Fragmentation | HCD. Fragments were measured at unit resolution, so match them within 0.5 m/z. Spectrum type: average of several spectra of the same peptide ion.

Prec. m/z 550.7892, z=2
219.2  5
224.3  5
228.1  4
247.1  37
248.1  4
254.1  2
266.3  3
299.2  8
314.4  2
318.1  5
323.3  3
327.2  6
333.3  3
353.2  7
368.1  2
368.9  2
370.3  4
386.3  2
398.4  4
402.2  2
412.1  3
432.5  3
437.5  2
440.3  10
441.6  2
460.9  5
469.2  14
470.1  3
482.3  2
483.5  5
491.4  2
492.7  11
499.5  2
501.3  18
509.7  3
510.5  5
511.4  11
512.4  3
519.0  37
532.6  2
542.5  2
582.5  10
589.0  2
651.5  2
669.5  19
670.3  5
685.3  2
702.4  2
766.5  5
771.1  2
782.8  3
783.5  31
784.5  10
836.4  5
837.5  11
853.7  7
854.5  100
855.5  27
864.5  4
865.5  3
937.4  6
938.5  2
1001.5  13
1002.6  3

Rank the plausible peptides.
VM(ox)ANSAASSL(+6)K, probability 99%

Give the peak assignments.
a2 219.2
b2 247.1
y2 266.3
b3 318.1
y3 353.2
y4 440.3
y10 2+ or b5-H2O 501.3
y5 511.4
y5 13C 512.4
y6 582.5
y7 669.5
y7 13C 670.3
y8-NH3 766.5
y8 783.5
y8 13C 784.5
y9-H2O 836.4
y9-NH3 837.5
y9 854.5
y9 13C 855.5
b10-NH3 937.4
b10-NH3 13C 938.5
y10 1001.5
y10 13C 1002.6

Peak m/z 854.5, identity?
The annotation at m/z 854.5 is y9, which stands for the last 9 residues (ANSAASSLK), charge 1+.

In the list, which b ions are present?
b2 and b3.

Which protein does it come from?
Betaine aldehyde dehydrogenase (betB, P17445), residues 237 to 247.